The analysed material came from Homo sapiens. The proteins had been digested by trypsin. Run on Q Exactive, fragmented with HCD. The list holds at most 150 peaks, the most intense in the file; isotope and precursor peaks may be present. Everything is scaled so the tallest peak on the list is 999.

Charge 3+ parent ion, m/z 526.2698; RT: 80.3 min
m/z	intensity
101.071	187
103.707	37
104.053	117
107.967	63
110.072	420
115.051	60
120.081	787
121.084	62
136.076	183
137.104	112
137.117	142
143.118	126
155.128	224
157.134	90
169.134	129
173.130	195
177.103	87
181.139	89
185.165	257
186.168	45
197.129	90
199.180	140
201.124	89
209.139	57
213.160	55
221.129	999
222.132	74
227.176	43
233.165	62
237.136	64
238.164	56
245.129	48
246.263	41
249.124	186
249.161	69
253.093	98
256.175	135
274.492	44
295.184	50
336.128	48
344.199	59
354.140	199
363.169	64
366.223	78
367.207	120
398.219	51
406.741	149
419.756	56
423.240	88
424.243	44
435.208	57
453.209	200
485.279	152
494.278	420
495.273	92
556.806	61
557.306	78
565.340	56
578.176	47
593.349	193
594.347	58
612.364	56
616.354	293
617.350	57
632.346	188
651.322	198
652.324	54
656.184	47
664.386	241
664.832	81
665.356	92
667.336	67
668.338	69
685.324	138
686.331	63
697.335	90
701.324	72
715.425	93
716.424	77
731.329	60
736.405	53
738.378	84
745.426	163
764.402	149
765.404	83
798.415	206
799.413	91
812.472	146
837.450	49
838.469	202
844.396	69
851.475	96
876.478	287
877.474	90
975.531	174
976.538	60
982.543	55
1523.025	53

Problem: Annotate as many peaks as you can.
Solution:
101.071: imm. Q
104.053: imm. M
110.072: imm. H
120.081: imm. F
121.084: imm. F isotope
137.117: y(1)-H2O
155.128: y(1)
221.129: a(2)
222.132: a(2) isotope
238.164: y(2)-H2O
249.124: b(2)
256.175: y(2)
336.128: int(TDH-H2O)
344.199: int(VML)
354.140: int(TDH)
366.223: y(3)-H2O
367.207: y(3)-NH3
453.209: int(TDHV)
485.279: y(4)
556.806: y(9)^2
557.306: y(9)^2 isotope
632.346: y(5)
664.832: y(11)^2
701.324: b(6)
738.378: y(12)^2
745.426: y(6)
876.478: y(7)
877.474: y(7) isotope
975.531: y(8)
976.538: y(8) isotope

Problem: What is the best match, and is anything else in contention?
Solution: TFTDHVMLFTQTK(+8) (prob. 0.99)

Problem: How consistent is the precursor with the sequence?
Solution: The calculated m/z equals 526.2688; accordingly, the error equals +1.8 ppm.